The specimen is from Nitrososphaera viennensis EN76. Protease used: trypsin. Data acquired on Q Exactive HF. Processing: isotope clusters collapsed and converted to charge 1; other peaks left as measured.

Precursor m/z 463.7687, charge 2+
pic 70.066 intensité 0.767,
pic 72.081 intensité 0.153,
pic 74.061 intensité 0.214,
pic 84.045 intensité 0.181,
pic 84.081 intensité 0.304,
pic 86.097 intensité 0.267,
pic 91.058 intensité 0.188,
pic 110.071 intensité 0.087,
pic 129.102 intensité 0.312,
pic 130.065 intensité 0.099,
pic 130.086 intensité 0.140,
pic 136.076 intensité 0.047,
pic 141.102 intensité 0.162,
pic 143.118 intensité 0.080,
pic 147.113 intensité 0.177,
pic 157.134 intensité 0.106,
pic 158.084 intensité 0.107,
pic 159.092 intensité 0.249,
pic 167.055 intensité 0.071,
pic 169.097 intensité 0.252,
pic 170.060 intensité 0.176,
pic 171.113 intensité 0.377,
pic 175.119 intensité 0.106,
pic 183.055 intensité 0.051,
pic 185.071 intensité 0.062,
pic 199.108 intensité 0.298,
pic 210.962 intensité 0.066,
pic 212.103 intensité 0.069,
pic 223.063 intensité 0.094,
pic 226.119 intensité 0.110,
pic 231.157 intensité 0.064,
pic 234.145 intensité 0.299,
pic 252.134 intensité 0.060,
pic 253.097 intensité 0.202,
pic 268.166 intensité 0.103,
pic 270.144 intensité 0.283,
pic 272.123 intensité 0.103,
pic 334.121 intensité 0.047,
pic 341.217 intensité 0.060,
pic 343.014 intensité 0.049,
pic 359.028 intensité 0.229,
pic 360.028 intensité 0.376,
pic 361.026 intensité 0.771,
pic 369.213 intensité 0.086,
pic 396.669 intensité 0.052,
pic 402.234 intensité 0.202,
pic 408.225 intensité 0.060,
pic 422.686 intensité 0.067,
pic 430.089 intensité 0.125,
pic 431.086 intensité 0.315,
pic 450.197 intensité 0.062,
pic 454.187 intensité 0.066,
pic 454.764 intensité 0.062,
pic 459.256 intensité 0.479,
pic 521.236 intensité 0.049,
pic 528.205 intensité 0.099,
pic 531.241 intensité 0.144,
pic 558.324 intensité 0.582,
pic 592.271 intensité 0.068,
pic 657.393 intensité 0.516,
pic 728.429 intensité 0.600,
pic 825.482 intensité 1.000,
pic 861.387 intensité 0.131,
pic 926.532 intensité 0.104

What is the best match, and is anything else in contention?
TPAVVGPGTK
Estimated confidence: very strong, 99%
Competing matches: -

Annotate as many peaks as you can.
P immonium (70.066); V immonium (72.081); a1 (74.061); K-17 immonium (84.081); y1-18 (129.102); y1-17 (130.086); internal PA-28 (141.102); y1 (147.113); internal PA (169.097); a2 (171.113); b2 (199.108); internal GPG (212.103); b3-18 (252.134); internal PAV (268.166); b3 (270.144); a4 (341.217); b4 (369.213); y4 (402.234); precursor-18^2 (454.764); y5 (459.256); y6 (558.324); y7 (657.393); y8 (728.429); y9 (825.482); precursor (926.532)

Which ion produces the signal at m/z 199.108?
The peak at m/z 199.108 belongs to b2, i.e. the first 2 residues (TP), charge 1+.